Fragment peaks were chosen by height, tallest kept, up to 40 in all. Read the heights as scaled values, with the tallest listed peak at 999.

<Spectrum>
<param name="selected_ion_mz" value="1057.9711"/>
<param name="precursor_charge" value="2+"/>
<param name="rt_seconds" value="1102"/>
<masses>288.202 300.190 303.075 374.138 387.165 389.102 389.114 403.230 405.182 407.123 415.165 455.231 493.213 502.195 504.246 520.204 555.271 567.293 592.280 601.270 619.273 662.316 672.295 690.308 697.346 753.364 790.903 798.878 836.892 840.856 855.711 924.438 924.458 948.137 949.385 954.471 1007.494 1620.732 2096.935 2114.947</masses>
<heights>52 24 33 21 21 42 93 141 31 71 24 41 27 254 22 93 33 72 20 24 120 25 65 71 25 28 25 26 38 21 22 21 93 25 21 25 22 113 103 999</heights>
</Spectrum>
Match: DGM(+15.99)SIVAGSDNGAINMYDLR, probability 90%
PTMs: oxidation on M3
Molecular formula: C86H139N25O33S2
Calculated mass: 2113.9409 Da
Precursor mass error: -6.2 ppm
Share of listed intensity explained: 73%
Cleavages seen: 8 of 19
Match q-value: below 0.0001
Protein match: Guanine nucleotide-binding protein subunit beta (STE4, P18851)
Location: 281-300
Stretches of unproven order: D1-S4, G8-D10, N11-A13, I14-Y17, L19-R20
Peak assignments: 2114.95 is parent | 502.20 is b5-H2O | 403.23 is y3 | 619.27 is b6 | 520.20 is b5 | 924.46 is y7 | 389.11 is b4-H2O | 690.31 is b7 | 407.12 is b4 | 672.30 is b7-H2O | 288.20 is y2 | 555.27 is b6-CH4SO | 405.18 is int. GM(+15.99)SI | 662.32 is a7 | 601.27 is b6-H2O | 300.19 is int. SIV | 949.39 is b10

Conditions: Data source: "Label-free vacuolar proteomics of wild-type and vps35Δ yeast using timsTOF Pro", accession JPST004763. The biological material was derived from Saccharomyces cerevisiae. Experimental condition: strain: BY4741; material: isolated vacuoles; genotype: vps35 deletion; time: stationary phase. Protein digestion was performed with trypsin. Measured on timsTOF Pro.